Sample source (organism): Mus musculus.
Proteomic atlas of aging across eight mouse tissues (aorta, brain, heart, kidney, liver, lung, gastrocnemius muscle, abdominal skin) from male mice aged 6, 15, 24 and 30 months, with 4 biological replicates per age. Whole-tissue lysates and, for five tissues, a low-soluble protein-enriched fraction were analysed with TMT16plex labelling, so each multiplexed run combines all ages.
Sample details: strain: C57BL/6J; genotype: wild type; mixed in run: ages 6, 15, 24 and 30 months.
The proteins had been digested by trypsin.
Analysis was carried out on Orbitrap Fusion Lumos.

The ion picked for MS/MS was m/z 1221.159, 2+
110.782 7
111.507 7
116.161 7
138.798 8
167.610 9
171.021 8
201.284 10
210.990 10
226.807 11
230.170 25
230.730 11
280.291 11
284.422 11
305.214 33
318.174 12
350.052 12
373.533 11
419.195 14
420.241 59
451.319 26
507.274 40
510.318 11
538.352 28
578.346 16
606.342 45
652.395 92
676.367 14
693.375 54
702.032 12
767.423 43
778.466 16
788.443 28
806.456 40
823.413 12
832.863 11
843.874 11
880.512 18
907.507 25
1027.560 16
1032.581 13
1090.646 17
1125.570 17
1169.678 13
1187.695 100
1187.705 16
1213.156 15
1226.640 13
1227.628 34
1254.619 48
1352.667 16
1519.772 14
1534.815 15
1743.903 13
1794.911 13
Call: (tmtpro)-DSVSITW(diox)EPPLLDGGSK(tmtpro)
Probability: 0.90
PTMs: a TMTpro tag on the N-terminus, dioxidation on W7 and a TMTpro tag on K17 | Molecular formula: C96[13C]14H175N21[15N]4O36 | Theoretical neutral mass: 2440.2983 Da | Matched intensity: 65% | Backbone bonds with an ion: 14 of 16 | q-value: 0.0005 | Observed mass: 2440.303 Da | Residues the ladder does not order: P10-L11
Peaks accounted for: 305.214: whole tag | 420.241: b1 | 451.319: y1 | 507.274: b2 | 538.352: y2 | 578.346: a3 | 606.342: b3 | 652.395: y4 | 693.375: b4 | 767.423: y5 | 778.466: a5 | 788.443: b5-H2O | 806.456: b5 | 880.512: y6 | 907.507: b6 | 1090.646: y8 | 1125.570: b7 | 1169.678: y9-H2O | 1187.695: y9 | 1254.619: b8 | 1534.815: y11